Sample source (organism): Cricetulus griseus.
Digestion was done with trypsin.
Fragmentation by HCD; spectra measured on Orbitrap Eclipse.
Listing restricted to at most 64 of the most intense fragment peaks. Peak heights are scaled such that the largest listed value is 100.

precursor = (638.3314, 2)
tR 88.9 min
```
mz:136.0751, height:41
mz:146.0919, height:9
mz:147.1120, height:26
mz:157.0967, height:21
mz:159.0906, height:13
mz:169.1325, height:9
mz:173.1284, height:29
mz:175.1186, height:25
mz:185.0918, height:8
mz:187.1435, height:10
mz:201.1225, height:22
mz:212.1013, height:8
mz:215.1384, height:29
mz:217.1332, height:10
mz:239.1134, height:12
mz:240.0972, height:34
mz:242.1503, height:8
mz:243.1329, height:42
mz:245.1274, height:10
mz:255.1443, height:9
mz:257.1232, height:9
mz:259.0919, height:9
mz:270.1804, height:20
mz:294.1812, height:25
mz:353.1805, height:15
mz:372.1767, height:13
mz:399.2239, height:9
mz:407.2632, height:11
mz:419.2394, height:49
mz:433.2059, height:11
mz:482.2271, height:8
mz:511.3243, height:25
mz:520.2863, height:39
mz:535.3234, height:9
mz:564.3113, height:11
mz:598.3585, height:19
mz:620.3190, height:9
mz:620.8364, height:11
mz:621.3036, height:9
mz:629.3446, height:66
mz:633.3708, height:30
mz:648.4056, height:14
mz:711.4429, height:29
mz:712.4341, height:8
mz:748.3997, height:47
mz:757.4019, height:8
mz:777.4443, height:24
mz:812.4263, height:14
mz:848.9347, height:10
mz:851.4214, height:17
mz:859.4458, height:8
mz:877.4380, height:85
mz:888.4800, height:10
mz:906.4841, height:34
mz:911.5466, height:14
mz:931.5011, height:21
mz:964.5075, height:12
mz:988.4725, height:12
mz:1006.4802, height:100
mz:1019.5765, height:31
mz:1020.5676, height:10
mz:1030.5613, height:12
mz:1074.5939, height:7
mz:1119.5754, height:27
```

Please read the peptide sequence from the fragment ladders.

The neutral mass of the precursor (m/z 638.3314, 2+) is 1274.648 Da.

For the y series, read from the C-terminus and start from water plus a proton (19.018):
y1 175.1186: +156.1008 = R
y3 419.2394: +244.1208 = possibly F + P, or L/I + M (order not shown)
y4 520.2863: +101.0469 = T
y5 633.3708: +113.0845 = L/I
y6 748.3997: +115.0289 = D
y7 877.4380: +129.0383 = E
y8 1006.4802: +129.0422 = E
y9 1119.5754: +113.0952 = L/I
Step from the final y ion to the whole peptide (MH+): 156.08 = possibly G + V (order not shown)

b series (read from the N-terminus; start 1.007, a proton):
b(n) 157.0967: +156.0894 = possibly R, or G + V (order not shown)
b(n) 270.1804: +113.0837 = L/I
b(n) 399.2239: +129.0435 = E

Sequence with mass gaps: (156.0894 Da)LEEDLT(244.1208 Da)R. Read L as L or I.

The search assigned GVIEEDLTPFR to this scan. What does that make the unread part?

GV accounts for the 156.0894 gap (calc. 156.090).
PF accounts for the 244.1208 gap (calc. 244.121).
The peptide's calculated mass is 1274.651 Da.

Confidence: almost certain
Assignments: 1006.48 [y8]; 877.44 [y7]; 419.24 [y3]; 748.40 [y6]; 520.29 [y4]; 633.37 [y5]; 1119.58 [y9]; 175.12 [y1]; 157.10 [b2]; 270.18 [b3]; 372.18 [int IEE]; 988.47 [y8-H2O]; 399.22 [b4]
Likely also present: QQLEELQLFK, charge 2, m/z 638.35; its peaks: 147.11 [y1]; 257.12 [b2]; 294.18 [y2]; 407.26 [y3]; 535.32 [y4]; 648.41 [y5]; 777.44 [y6]; 1019.58 [y8]